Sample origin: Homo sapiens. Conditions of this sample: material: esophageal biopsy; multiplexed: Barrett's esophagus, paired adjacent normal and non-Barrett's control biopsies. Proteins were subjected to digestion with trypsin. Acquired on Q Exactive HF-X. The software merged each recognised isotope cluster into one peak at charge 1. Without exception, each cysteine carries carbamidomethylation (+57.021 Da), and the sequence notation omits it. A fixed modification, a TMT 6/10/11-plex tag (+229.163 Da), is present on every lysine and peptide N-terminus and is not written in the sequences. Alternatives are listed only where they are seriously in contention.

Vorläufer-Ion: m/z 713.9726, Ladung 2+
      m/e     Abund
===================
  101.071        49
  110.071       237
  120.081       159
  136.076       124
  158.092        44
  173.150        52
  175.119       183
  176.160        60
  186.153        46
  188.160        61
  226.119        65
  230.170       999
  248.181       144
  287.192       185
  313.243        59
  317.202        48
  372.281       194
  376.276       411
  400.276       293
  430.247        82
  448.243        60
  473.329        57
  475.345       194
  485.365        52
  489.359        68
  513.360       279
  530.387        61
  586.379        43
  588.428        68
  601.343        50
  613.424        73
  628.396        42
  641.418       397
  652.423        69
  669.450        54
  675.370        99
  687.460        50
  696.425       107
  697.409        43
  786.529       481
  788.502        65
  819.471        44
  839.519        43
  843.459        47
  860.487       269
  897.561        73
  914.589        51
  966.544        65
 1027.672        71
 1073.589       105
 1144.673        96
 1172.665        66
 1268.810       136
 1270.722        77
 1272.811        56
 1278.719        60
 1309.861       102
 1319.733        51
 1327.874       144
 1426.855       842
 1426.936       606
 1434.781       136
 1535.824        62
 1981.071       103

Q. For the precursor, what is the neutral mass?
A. Computed: 1425.931 Da. Method: (m/z − 1.00728) × 2.

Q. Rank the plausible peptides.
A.
1) GILQPTLKV	0.99

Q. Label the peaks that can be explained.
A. {"101.071": "imm. Q", "230.170": "tag ion", "287.192": "b(1)", "372.281": "a(2)", "400.276": "b(2)", "475.345": "y(2)", "485.365": "a(3)", "513.360": "b(3)", "588.428": "y(3)", "613.424": "a(4)", "641.418": "b(4)", "669.450": "PTLK internal", "786.529": "y(5)", "839.519": "b(6)", "897.561": "y(6)-NH3", "914.589": "y(6)", "1027.672": "y(7)", "1309.861": "b(8)", "1426.936": "precursor"}

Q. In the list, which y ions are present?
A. y2, y3, y5, y6 and y7.

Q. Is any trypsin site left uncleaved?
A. Missed after K8; count 1.